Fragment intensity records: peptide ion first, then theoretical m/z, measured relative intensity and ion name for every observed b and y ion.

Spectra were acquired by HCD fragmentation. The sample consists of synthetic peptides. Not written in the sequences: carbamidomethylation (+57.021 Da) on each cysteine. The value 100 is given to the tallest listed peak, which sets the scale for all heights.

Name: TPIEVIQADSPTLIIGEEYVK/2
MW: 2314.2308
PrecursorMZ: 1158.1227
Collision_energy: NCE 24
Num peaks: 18
441.234 44 b4
540.303 100 b5
653.387 78 b6
724.351 44 y6
781.445 56 b7
837.435 44 y7
852.483 44 b8
950.519 33 y8
967.509 33 b9
1054.542 33 b10
1261.704 56 y11
1348.736 56 y12
1463.763 78 y13
1478.810 11 b14
1534.800 78 y14
1662.859 67 y15
1775.943 33 y16
1777.958 22 b17

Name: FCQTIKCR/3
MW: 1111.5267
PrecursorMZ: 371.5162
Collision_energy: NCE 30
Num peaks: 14
175.119 30 y1
232.126 5 y3^2
288.668 5 y4^2
308.106 9 b2
335.150 52 y2
339.192 11 y5^2
403.221 14 y6^2
436.165 2 b3
463.245 100 y3
483.236 89 y7^2
537.213 4 b4
576.329 49 y4
677.376 91 y5
805.435 5 y6

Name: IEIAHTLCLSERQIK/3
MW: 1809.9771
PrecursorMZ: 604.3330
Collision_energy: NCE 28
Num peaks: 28
147.113 26 y1
243.134 74 b2
260.197 34 y2
272.682 3 y4^2
356.218 11 b3
427.255 5 b4
517.277 5 y8^2
544.357 2 y4
564.314 3 b5
569.800 2 b10^2
573.819 5 y9^2
624.342 24 y10^2
665.362 3 b6
673.399 2 y5
692.872 58 y11^2
712.372 6 b12^2
728.390 74 y12^2
760.431 10 y6
776.401 15 b13^2
778.446 3 b7
784.932 100 y13^2
832.943 8 b14^2
849.454 45 y14^2
873.515 3 y7
938.476 2 b8
1033.546 5 y8
1146.630 2 y9
1247.678 5 y10

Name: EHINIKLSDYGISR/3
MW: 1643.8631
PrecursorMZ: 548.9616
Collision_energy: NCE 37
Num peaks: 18
175.119 17 y1
262.151 13 y2
267.109 57 b2
375.235 8 y3
380.193 24 b3
432.257 50 y4
494.236 20 b4
519.783 13 y9^2
576.325 2 y10^2
595.320 100 y5
607.320 15 b5
633.346 5 y11^2
689.888 8 y12^2
710.347 36 y6
797.379 94 y7
910.463 67 y8
1038.558 24 y9
1151.642 2 y10

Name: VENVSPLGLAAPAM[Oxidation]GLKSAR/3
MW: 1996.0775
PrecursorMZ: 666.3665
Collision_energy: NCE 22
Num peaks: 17
229.118 19 b2
343.161 18 b3
442.230 18 b4
473.761 2 y9^2
509.279 2 y10^2
529.262 14 b5
544.798 3 y11^2
601.340 2 y12^2
629.850 10 y13^2
686.392 2 y14^2
734.919 88 y15^2
739.398 1 b7
778.424 100 y7
827.969 14 y17^2
884.991 49 y18^2
946.514 5 y9
949.512 3 y19^2

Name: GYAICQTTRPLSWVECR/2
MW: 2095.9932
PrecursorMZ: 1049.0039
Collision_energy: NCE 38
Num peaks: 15
175.119 45 y1
221.092 75 b2
292.129 100 b3
335.150 94 y2
405.213 14 b4
464.192 8 y3
563.261 7 y4
652.332 6 y10^2
749.340 14 y5
836.372 9 y6
938.961 5 y15^2
1046.509 83 y8
1051.499 17 b9
1261.636 5 b11
1348.668 5 b12

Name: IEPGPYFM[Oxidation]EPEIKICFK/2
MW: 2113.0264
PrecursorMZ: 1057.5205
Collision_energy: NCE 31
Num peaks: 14
243.134 5 b2
294.181 5 y2
454.212 16 y3
567.296 11 y4
695.391 11 y5
808.475 3 y6
859.420 19 y13^2
887.931 8 y14^2
936.457 100 y15^2
1034.570 28 y8
1163.613 4 y9
1177.523 5 b10
1310.648 9 y10
1457.717 4 y11

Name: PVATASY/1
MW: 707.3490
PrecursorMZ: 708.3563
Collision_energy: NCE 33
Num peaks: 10
182.081 13 y1
197.128 83 b2
268.166 100 b3
269.113 33 y2
340.150 8 y3
369.213 47 b4
440.250 25 b5
441.198 7 y4
512.235 6 y5
527.282 15 b6

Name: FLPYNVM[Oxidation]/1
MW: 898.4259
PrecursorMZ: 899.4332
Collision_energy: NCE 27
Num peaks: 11
166.053 7 y1
261.160 4 b2
265.122 5 y2
358.213 2 b3
379.165 13 y3
521.276 1 b4
542.228 3 y4
635.319 4 b5
639.281 100 y5
734.387 8 b6
752.365 2 y6

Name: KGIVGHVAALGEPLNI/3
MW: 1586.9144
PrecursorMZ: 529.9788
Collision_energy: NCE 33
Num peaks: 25
132.102 19 y1
246.145 37 y2
296.682 4 b6^2
299.208 3 b3
346.216 8 b7^2
381.735 27 b8^2
398.276 5 b4
417.253 57 b9^2
455.298 3 b5
456.282 7 y4
473.795 25 b10^2
502.306 51 b11^2
566.827 100 b12^2
567.319 49 y11^2
592.357 15 b6
615.354 30 b13^2
671.896 3 b14^2
691.425 9 b7
728.917 1 b15^2
762.462 9 b8
833.499 18 b9
946.583 22 b10
1003.605 8 b11
1132.647 23 b12
1133.631 12 y11